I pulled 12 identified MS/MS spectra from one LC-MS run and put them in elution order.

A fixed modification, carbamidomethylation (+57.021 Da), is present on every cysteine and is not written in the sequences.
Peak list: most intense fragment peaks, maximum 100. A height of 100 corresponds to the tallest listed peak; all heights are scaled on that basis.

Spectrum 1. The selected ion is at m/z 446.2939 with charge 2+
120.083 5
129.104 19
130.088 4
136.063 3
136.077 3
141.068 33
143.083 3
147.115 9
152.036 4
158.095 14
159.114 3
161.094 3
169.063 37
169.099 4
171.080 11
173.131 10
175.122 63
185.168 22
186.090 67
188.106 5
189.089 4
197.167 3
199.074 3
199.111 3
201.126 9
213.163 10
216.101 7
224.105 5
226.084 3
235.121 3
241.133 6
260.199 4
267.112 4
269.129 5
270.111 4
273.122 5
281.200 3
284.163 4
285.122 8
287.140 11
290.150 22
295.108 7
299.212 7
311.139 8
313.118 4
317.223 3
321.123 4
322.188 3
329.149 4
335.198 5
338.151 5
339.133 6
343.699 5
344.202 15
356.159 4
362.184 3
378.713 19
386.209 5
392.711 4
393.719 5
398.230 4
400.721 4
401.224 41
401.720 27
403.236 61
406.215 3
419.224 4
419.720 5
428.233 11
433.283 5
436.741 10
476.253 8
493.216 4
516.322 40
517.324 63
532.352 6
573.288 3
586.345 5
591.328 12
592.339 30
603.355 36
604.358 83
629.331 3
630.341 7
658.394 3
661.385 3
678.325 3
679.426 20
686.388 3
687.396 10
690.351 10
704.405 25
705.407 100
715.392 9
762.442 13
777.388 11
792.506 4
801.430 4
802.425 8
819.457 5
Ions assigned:
120.08 F immonium
129.10 y1-H2O
130.09 y1-NH3
147.12 y1
185.17 a2
213.16 b2
433.28 y4
516.32 b5
532.35 y5
679.43 y6
792.51 y7
Leading candidate: VLFVGTKK - strong
Modified residues: none
Chemical formula: C43H74N10O10
Protein: Small ribosomal subunit protein uS2 (rpsB, A0A1D2K665)
Organism: Brochothrix thermosphacta
Order not fixed by the main ion series: T6-K7

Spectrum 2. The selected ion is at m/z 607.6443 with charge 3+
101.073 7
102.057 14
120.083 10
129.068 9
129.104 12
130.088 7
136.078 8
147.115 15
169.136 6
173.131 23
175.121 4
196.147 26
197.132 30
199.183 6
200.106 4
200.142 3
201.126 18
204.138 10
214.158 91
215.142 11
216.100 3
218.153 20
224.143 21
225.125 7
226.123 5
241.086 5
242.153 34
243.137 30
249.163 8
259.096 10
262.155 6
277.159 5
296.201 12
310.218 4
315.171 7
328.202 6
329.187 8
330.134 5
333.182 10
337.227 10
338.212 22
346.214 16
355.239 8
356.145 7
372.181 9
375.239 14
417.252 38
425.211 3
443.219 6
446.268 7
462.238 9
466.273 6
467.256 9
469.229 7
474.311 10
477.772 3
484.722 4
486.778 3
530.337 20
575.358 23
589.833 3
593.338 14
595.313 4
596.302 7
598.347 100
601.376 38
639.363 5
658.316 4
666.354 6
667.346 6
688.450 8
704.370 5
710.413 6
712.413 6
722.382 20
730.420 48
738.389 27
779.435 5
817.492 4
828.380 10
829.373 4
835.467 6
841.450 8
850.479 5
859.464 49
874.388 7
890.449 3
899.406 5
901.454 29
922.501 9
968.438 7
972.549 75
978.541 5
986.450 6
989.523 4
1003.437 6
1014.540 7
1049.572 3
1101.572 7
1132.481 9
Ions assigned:
102.06 E immonium
120.08 F immonium
129.10 y1-H2O
130.09 y1-NH3
147.12 y1
204.14 y2
315.17 y3-H2O
333.18 y3
356.15 b3
446.27 y4
469.23 b4
484.72 b11-H2O^2+
593.34 y5
704.37 y6-H2O
722.38 y6
828.38 b9
835.47 y7
922.50 y8
968.44 b11-H2O
986.45 b11
Leading candidate: MSHISTGGGASLEFIEGK - strong
Modified residues: none
Chemical formula: C78H125N21O27S
Protein: Phosphoglycerate kinase (pgk, A0A1D2KJJ8)
Organism: Brochothrix thermosphacta
Order not fixed by the main ion series: M1-H3, S5-G9
Looks chimeric with: KGDELDSEEELTVLSR (3+, m/z 607.31): y1 175.12, y2 262.16, y3 375.24, y4 474.31, y5 575.36, b6 658.32, y6 688.45, y7 817.49, b8 874.39, b9 1003.44, b10 1132.48

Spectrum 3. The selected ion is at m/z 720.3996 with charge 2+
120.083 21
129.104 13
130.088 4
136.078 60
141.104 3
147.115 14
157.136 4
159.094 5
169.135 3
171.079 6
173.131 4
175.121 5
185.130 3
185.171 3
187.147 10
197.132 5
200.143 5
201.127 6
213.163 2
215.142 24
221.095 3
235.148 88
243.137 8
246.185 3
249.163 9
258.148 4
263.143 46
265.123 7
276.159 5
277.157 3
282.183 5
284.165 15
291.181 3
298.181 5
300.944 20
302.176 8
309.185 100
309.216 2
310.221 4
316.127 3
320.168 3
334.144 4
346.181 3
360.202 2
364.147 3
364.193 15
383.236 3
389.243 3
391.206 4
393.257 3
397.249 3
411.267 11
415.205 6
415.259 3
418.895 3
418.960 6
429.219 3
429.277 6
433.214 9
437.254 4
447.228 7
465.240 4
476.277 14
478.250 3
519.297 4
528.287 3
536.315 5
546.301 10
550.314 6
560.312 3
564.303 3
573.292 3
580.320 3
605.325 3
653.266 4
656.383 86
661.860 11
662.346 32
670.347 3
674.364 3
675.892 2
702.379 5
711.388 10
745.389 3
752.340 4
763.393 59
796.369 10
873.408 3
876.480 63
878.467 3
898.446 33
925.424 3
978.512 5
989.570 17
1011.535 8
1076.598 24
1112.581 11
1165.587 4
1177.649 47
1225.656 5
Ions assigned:
129.10 y1-H2O
130.09 y1-NH3
136.08 Y immonium
147.12 y1
173.13 internal-SL-CO
187.15 internal-IT-CO
197.13 internal-IT-H2O
201.13 internal-SL
215.14 internal-IT
235.15 a2
243.14 internal-LE
258.15 y2-H2O
263.14 b2
265.12 internal-YT
276.16 y2
284.17 internal-TSL-H2O
302.18 internal-TSL
346.18 b3-H2O
364.19 b3
389.24 y3
415.26 internal-TSLI
433.21 b4-H2O
465.24 internal-YTSL
476.28 y4
546.30 b5-H2O
580.32 y11-H2O^2+
605.33 y5
661.86 y12-H2O^2+
662.35 y6
711.39 precursor-H2O^2+
745.39 y7-H2O
763.39 y7
876.48 y8
989.57 y9
1076.60 y10
1177.65 y11
Leading candidate: VYTSLITGESLEK - very strong
Modified residues: none
Chemical formula: C64H106N14O23
Order not fixed by the main ion series: V1-Y2

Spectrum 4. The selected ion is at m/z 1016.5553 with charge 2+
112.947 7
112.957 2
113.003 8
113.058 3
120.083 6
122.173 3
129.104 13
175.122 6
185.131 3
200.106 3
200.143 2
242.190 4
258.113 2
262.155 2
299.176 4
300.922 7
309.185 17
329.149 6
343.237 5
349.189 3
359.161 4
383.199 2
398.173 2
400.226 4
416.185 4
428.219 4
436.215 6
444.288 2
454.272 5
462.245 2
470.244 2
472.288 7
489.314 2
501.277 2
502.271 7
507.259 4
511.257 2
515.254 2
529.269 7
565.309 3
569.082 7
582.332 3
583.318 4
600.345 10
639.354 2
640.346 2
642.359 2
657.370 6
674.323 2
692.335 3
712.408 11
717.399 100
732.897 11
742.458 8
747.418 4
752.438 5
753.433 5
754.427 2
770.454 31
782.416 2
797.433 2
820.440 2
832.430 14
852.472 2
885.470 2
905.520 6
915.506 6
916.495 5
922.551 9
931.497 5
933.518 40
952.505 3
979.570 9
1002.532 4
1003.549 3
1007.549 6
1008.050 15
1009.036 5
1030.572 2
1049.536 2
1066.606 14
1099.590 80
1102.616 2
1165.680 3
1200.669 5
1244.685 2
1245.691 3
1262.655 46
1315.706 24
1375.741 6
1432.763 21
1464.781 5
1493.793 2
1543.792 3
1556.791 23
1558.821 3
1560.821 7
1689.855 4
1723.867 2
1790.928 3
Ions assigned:
175.12 y1
185.13 internal-LA
242.19 b2
258.11 internal-EQ
262.16 y2
299.18 internal-QGI
343.24 b3
349.19 y3
359.16 internal-TEQ
383.20 internal-PAVD
416.19 internal-TEQG
428.22 internal-EQGI
444.29 a4
454.27 b4-H2O
472.29 b4
507.26 y5
582.33 b5-H2O
583.32 b5-NH3
600.35 b5
639.35 b6-H2O
640.35 b6-NH3
657.37 b6
717.40 y7
742.46 a7
752.44 b7-H2O
754.43 b14-H2O^2+
770.45 b7
832.43 y8
905.52 a8
915.51 b8-H2O
916.50 b8-NH3
931.50 y9
933.52 b8
952.51 y18^2+
1002.53 y10
1007.55 precursor-H2O^2+
1008.05 precursor-NH3^2+
1030.57 b9
1099.59 y11
1200.67 b11
1262.66 y12
1315.71 b12
1375.74 y13
1432.76 y14
1543.79 y15-NH3
1560.82 y15
1689.86 y16
1790.93 y17
Leading candidate: KLTEQGIYPAVDPLASSSR - very strong
Modified residues: none
Chemical formula: C89H146N24O30
Protein: ATP synthase subunit beta (atpD, A0A2X0QPK8)
Organism: Brochothrix thermosphacta
Order not fixed by the main ion series: P13-L14, A15-S16

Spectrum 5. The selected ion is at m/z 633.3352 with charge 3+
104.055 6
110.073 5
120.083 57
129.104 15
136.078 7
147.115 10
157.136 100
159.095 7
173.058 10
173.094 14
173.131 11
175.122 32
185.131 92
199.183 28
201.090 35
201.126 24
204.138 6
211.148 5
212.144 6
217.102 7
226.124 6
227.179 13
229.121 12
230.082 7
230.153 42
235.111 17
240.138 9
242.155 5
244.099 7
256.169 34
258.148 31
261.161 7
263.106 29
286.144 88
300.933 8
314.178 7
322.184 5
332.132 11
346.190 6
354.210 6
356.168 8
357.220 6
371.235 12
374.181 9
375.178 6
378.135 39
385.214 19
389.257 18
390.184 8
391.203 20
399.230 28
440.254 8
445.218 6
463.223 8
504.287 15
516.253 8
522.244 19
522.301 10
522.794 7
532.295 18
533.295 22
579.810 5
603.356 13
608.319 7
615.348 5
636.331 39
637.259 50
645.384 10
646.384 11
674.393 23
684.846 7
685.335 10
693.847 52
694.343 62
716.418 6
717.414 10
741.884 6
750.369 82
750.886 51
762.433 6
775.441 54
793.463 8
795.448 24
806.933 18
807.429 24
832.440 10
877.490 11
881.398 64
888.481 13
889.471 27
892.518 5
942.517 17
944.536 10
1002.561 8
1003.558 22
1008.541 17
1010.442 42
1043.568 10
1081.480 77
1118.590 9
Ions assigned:
120.08 F immonium
136.08 Y immonium
173.06 b2
175.12 y1
230.08 internal-DGG
258.15 a3
286.14 b3
371.24 a4
389.26 y3
399.23 b4
504.29 y4
636.33 y11^2+
684.85 y12-H2O^2+
685.34 y12-NH3^2+
693.85 y12^2+
694.34 y12^2+ iso1
795.45 y6
806.93 y14^2+
807.43 y14^2+ iso1
942.52 y7
1043.57 y8
Leading candidate: GDILIDGGNTFYKDTIR - very strong
Modified residues: none
Chemical formula: C84H132N22O28
Protein: 6-phosphogluconate dehydrogenase, decarboxylating (gndA, A0A1D2LDY5)
Organism: Brochothrix thermosphacta
Order not fixed by the main ion series: G1-D2, G7-N9, Y12-K13, T15-I16

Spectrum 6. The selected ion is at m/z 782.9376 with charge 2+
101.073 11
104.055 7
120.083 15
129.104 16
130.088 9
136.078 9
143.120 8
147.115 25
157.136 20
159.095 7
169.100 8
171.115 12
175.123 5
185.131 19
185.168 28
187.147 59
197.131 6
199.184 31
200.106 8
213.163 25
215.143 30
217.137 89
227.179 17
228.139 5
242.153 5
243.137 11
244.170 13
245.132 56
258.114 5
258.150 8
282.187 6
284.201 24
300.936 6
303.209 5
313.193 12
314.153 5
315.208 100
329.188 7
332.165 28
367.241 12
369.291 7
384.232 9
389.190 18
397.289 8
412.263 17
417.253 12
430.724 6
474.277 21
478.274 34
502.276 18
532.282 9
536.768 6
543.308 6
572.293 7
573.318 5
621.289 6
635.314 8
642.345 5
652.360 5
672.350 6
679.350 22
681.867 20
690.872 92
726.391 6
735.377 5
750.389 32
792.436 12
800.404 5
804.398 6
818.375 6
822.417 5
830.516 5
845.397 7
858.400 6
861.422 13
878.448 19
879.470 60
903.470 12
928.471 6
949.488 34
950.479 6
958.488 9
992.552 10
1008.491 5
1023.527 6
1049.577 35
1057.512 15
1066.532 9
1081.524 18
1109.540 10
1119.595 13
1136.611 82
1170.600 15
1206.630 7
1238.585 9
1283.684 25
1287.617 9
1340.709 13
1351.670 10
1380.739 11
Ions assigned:
120.08 F immonium
129.10 y1-H2O
130.09 y1-NH3
136.08 Y immonium
147.12 y1
157.14 a2
185.13 b2
258.15 internal-SGI
282.19 b3
314.15 internal-PFS-H2O
315.21 y3
332.17 internal-PFS
389.19 internal-PFSG
478.27 y4
502.28 internal-PFSGI
573.32 b6
642.35 y12^2+
681.87 y13-H2O^2+
690.87 y13^2+
726.39 y14^2+
792.44 y7
879.47 y8
992.55 y9
1049.58 y10
1119.60 y11-NH3
1136.61 y11
1283.68 y12
1380.74 y13
Leading candidate: LAPFSGISTNVYPAK - very strong
Modified residues: none
Chemical formula: C73H113N17O21
Order not fixed by the main ion series: T9-V11, P13-A14

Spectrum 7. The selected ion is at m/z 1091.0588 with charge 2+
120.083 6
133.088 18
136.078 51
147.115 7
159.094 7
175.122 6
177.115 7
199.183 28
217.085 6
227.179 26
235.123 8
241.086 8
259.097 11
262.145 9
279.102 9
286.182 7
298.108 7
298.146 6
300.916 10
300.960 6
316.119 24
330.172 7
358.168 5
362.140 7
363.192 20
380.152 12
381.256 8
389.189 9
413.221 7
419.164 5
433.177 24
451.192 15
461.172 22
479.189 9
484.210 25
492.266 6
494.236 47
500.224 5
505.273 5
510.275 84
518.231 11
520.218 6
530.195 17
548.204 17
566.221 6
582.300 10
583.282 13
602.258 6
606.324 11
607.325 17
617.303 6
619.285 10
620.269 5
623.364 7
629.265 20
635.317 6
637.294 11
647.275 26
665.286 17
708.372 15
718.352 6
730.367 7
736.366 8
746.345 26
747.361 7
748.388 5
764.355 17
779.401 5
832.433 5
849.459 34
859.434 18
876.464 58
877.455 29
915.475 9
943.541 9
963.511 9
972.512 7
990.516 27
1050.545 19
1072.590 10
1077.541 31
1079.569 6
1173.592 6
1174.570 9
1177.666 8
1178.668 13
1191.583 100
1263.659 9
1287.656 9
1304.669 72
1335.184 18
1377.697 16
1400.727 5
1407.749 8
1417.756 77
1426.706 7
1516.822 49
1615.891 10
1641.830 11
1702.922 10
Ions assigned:
136.08 Y immonium
147.12 y1
199.18 internal-LI-CO
217.09 internal-TD
227.18 internal-LI
241.09 b2-H2O
259.10 b2
262.15 y2
286.18 internal-SVV
298.11 b3-H2O
316.12 b3
363.19 y3
461.17 b4-H2O
479.19 b4
494.24 y4
548.20 b5-H2O
566.22 b5
607.33 y5
637.29 a6
647.28 b6-H2O
665.29 b6
708.37 y6
736.37 a7
746.35 b7-H2O
764.36 b7
779.40 y7
859.43 b8-H2O
876.46 y8
877.46 b8
972.51 b9-H2O
990.52 b9
1077.54 y10
1173.59 b11-H2O
1174.57 b11-NH3
1287.66 b12-H2O
1304.67 y12
1400.73 y13-NH3
1417.76 y13
1516.82 y14
1615.89 y15
1702.92 y16
Leading candidate: EEGYSVVLINSNPATIMTDK - very strong
Modified residues: none
Chemical formula: C94H153N23O34S
Order not fixed by the main ion series: S11-N12

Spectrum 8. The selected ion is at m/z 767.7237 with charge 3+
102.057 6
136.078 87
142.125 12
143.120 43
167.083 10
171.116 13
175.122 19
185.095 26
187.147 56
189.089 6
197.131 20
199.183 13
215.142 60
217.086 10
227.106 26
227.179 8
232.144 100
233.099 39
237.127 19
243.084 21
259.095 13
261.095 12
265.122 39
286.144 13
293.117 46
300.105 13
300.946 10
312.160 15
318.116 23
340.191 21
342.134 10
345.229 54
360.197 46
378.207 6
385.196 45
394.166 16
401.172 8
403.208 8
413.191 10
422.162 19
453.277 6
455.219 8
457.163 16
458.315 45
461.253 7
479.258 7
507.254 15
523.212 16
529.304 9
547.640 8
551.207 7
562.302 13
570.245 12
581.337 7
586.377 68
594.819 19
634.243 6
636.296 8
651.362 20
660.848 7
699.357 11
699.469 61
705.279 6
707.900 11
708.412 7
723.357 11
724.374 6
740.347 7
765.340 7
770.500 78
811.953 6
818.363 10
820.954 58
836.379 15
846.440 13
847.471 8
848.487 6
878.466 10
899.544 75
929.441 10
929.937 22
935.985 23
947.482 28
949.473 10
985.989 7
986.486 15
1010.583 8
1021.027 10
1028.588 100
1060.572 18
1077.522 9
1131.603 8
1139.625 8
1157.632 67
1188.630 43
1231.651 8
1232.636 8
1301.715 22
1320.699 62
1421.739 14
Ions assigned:
102.06 a1
175.12 y1
233.10 a2
243.08 b2-H2O
261.10 b2
286.14 internal-GID
300.11 b3-H2O
318.12 b3
340.19 internal-PEI
342.13 internal-DPE
401.17 internal-GIDD
413.19 b4-H2O
453.28 internal-PEIL
455.22 internal-DPEI
457.16 internal-DDPE
461.25 y4
562.30 y5
581.34 internal-PEILGA
594.82 y11^2+
651.36 y12^2+
699.36 y6
707.90 y13^2+
811.95 y15-H2O^2+
820.95 y15^2+
846.44 y7
878.47 y16^2+
935.99 y17^2+
947.48 y8
1021.03 y19^2+
1060.57 y9
1131.60 y10
1188.63 y11
1301.72 y12
Leading candidate: EMGIDDPEILGAITFHTTGQR - very strong
Modified residues: none
Chemical formula: C99H157N27O34S
Protein: bis(5'-nucleosyl)-tetraphosphatase (symmetrical) (yqeK, A0A1D2LGG1)
Organism: Brochothrix thermosphacta
Order not fixed by the main ion series: E1-M2, P7-E8, T18-Q20
Looks chimeric with: ITYEEEALQIIGR (2+, m/z 767.92): b2 215.14, y2 232.14, y3 345.23, b3 378.21, y4 458.32, b4 507.25, y5 586.38, b5 636.30, b6 765.34, y7 770.50, b7 836.38, y8 899.54, y9 1028.59, b9 1077.52, y10 1157.63, y11 1320.70, y12 1421.74

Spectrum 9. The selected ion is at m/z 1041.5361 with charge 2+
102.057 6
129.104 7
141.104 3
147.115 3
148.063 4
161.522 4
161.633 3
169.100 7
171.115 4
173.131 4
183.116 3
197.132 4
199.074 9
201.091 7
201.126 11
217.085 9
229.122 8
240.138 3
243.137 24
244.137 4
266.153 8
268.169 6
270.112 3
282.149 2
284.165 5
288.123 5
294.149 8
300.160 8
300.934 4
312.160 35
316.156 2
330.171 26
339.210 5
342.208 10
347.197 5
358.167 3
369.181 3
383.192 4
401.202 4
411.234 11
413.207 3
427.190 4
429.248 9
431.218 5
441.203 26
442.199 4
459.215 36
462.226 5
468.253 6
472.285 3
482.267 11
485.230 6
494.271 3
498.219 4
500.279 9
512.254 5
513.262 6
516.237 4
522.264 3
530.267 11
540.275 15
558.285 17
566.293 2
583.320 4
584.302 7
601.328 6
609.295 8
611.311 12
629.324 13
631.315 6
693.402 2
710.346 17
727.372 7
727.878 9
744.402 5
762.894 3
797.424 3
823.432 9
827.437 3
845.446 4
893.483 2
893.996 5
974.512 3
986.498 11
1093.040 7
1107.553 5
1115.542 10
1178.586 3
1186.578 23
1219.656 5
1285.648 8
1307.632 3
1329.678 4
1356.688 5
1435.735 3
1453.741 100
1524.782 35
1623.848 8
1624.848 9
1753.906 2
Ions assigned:
102.06 a1
129.10 y1-H2O
141.10 internal-AP-CO
147.12 y1
169.10 internal-AP
171.12 internal-VA
173.13 internal-SL-CO
183.12 internal-SL-H2O
199.07 b2-H2O
201.09 internal-AE
201.13 internal-SL
217.09 b2
229.12 internal-EV
240.14 internal-APA
243.14 internal-LE
268.17 internal-VAP
282.15 internal-EVA-H2O
300.16 internal-EVA
312.16 b3-H2O
330.17 b3
339.21 internal-VAPA
342.21 internal-LEV
347.20 y3
431.22 a4
441.20 b4-H2O
459.22 b4
462.23 y4
468.25 internal-PAVAE
540.28 b5-H2O
558.29 b5
601.33 a6
609.30 y5
611.31 b6-H2O
629.32 b6
631.32 internal-PAVAEY
710.35 y6
727.37 y13^2+
727.88 y13^2+ iso1
762.89 y14^2+
823.43 y7
986.50 y8
1115.54 y9
1186.58 y10
1285.65 y11
1356.69 y12
1435.74 y13-H2O
1453.74 y13
1524.78 y14
1623.85 y15
1624.85 y15 iso1
Leading candidate: ESLEVAPAVAEYLTFDAEK - very strong
Modified residues: none
Chemical formula: C94H144N20O33
Protein: Small ribosomal subunit protein uS4 (rpsD, A0A1D2KMZ7)
Organism: Brochothrix thermosphacta
Order not fixed by the main ion series: E1-S2, A17-E18

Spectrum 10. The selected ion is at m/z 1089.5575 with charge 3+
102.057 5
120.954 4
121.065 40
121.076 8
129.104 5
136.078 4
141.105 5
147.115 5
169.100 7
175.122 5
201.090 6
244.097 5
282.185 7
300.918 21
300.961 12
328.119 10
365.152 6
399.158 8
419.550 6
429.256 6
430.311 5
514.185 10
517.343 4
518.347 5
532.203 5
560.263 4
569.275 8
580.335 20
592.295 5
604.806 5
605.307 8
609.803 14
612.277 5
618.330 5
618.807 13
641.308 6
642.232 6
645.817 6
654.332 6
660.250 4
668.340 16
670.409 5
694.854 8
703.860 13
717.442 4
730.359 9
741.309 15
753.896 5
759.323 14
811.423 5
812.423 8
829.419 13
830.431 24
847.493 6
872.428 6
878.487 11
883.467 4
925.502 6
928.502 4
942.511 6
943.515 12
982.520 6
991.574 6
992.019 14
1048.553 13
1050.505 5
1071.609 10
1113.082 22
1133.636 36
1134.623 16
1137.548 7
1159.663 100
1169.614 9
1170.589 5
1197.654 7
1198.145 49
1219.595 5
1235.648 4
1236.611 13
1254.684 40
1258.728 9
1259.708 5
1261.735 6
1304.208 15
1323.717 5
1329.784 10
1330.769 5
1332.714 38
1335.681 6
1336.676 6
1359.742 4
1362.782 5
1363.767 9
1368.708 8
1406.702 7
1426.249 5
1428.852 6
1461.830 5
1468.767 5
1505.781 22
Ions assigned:
102.06 a1
136.08 Y immonium
175.12 y1
244.10 internal-GAD
328.12 b3-H2O
399.16 b4-H2O
514.19 b5-H2O
532.20 b5
642.23 b6-H2O
660.25 b6
741.31 b7-H2O
759.32 b7
992.02 y18^2+
1048.55 y19^2+
1113.08 y20^2+
1133.64 y10
1169.61 y21^2+
1198.15 y22^2+
1254.68 y23^2+
1261.74 y11
1304.21 y24^2+
1359.74 y25-NH3^2+
1362.78 y12
1461.83 y13
Leading candidate: ESEADQVLGLELGADDYVTKPFNALTLMAR - strong
Modified residues: none
Chemical formula: C143H228N36O49S
Order not fixed by the main ion series: E1-D5, G13-Y17, P21-A29

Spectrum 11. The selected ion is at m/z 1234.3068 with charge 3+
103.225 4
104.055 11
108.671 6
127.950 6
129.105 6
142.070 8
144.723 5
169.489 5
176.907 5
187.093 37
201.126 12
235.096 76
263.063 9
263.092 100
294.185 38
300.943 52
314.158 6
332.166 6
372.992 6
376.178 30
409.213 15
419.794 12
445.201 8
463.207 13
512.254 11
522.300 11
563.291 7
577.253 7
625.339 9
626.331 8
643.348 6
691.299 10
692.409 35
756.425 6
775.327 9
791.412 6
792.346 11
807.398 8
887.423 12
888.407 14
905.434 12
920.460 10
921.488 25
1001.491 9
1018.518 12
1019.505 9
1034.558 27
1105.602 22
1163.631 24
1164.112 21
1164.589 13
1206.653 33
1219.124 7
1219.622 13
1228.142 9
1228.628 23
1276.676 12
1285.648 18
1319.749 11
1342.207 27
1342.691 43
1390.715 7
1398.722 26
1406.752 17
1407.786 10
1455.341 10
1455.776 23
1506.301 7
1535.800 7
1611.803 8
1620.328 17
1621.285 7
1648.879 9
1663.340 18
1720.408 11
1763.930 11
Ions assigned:
104.06 M immonium
129.11 y1-H2O
201.13 internal-LS
235.10 a2
263.09 b2
294.19 y2
314.16 internal-MLS-H2O
332.17 internal-MLS
376.18 b3
409.21 y3
445.20 b4-H2O
463.21 b4
522.30 y4
577.25 b6
691.30 b7
692.41 y6
775.33 b8-NH3
792.35 b8
887.42 b9-H2O
888.41 b9-NH3
905.43 b9
921.49 y8
1001.49 b10-NH3
1018.52 b10
1034.56 y9
1105.60 y10
1206.65 y11
1219.12 y22-H2O^2+
1219.62 y22-NH3^2+
1228.14 y22^2+
1228.63 precursor-NH3^3+
1285.65 y23^2+
1319.75 y12
1342.21 y24^2+
1390.72 b26^2+
1398.72 y25^2+
1406.75 y13
1535.80 y14
1648.88 y15
1763.93 y16
Leading candidate: MMLSGGNTLILDEPTNHLDLESITALNDGLLDFK - very strong
Modified residues: none
Chemical formula: C161H262N40O55S2
Protein: ABC transporter ATP-binding protein (ykpA, A0A1D2KY73)
Organism: Brochothrix thermosphacta
Order not fixed by the main ion series: E13-L18, N27-D28, G29-L30, F33-K34

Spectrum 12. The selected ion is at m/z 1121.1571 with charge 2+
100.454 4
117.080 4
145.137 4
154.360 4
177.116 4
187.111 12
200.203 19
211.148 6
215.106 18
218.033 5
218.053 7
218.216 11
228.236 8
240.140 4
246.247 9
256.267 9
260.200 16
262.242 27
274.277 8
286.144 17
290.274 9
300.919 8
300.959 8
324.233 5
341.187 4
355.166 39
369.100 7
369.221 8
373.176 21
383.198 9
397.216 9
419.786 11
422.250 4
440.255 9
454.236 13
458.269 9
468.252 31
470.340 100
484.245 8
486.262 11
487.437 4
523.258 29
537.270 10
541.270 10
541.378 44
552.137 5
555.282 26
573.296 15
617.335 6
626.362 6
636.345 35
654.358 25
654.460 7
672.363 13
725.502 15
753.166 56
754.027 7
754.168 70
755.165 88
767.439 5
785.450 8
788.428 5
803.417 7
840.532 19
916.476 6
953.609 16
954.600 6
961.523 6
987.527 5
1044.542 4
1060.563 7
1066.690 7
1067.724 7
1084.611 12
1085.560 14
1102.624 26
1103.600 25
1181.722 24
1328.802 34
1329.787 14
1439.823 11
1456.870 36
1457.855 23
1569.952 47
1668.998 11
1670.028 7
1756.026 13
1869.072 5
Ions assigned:
187.11 a2
211.15 internal-PL
215.11 b2
260.20 y2
286.14 b3
324.23 internal-PLL
355.17 b4-H2O
373.18 b4
458.27 a5
468.25 b5-H2O
470.34 y4
486.26 b5
541.38 y5
555.28 b6-H2O
573.30 b6
654.36 b7-H2O
654.46 y6
672.36 b7
725.50 y7
767.44 b8-H2O
785.45 b8
840.53 y8
953.61 y9
1060.56 b10
1066.69 y10
1181.72 y11
1328.80 y12
1439.82 y13-NH3
1456.87 y13
1569.95 y14
1669.00 y15
1756.03 y16
Leading candidate: DVASLSVIQFDILDALAPLLK - very strong
Modified residues: none
Chemical formula: C104H173N23O31
Order not fixed by the main ion series: D1-V2, P18-L19, L20-K21

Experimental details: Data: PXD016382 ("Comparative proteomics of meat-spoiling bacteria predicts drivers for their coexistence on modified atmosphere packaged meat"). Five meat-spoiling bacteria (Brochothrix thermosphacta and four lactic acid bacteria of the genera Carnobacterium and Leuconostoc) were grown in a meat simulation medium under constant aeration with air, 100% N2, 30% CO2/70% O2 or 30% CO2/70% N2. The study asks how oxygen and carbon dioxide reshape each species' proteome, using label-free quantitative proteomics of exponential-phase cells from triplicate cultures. Experimental condition: material: bacterial cells; medium: meat simulation medium; time: exponential growth phase. Enzyme: trypsin. Mass spectrometer Q Exactive HF-X, fragmentation HCD.